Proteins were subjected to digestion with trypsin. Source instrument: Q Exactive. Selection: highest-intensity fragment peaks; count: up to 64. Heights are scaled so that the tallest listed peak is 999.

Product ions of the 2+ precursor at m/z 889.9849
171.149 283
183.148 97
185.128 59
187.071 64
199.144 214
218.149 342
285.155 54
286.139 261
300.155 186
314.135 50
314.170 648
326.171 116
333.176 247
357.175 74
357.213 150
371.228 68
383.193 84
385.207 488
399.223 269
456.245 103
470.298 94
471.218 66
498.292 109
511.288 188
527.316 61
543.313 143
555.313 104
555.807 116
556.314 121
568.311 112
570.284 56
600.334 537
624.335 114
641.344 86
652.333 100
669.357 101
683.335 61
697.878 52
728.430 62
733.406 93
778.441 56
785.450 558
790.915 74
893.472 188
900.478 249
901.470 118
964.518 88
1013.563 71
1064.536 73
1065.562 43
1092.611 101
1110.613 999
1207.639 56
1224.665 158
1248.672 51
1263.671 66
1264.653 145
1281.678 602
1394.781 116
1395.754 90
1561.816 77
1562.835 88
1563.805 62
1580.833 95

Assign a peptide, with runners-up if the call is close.
VVDALGNPIDGKGPIDAK (0.99)

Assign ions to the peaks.
171.15 is a2 | 185.13 is AL internal | 187.07 is DA internal | 199.14 is b2 | 218.15 is y2 | 285.16 is LGN internal | 286.14 is VDA internal | 300.16 is DAL internal | 314.17 is b3 | 326.17 is PID internal | 333.18 is y3 | 357.18 is DALG internal | 357.21 is a4 | 383.19 is PIDG internal | 385.21 is b4 | 399.22 is VDAL internal | 470.30 is a5 | 498.29 is b5 | 511.29 is PIDGK internal | 527.32 is a6 | 543.31 is y5 | 555.31 is b6 | 555.81 is y11^2+ | 556.31 is y11^2+ 13C | 568.31 is PIDGKG internal | 600.33 is y6 | 641.34 is y13^2+ | 652.33 is b7-NH3 | 669.36 is b7 | 697.88 is y14^2+ | 728.43 is y7 | 733.41 is y15^2+ | 785.45 is y8 | 790.92 is y16^2+ | 900.48 is y9 | 1013.56 is y10 | 1092.61 is y11-H2O | 1110.61 is y11 | 1207.64 is y12-NH3 | 1224.67 is y12 | 1263.67 is y13-H2O | 1264.65 is y13-NH3 | 1281.68 is y13 | 1561.82 is b16 | 1563.81 is y16-NH3 | 1580.83 is y16

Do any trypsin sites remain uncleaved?
The sequence shows 1: after K12.

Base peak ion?
m/z 1110.613 is identified as y11, representing the last 11 residues (PIDGKGPIDAK), charge 1+.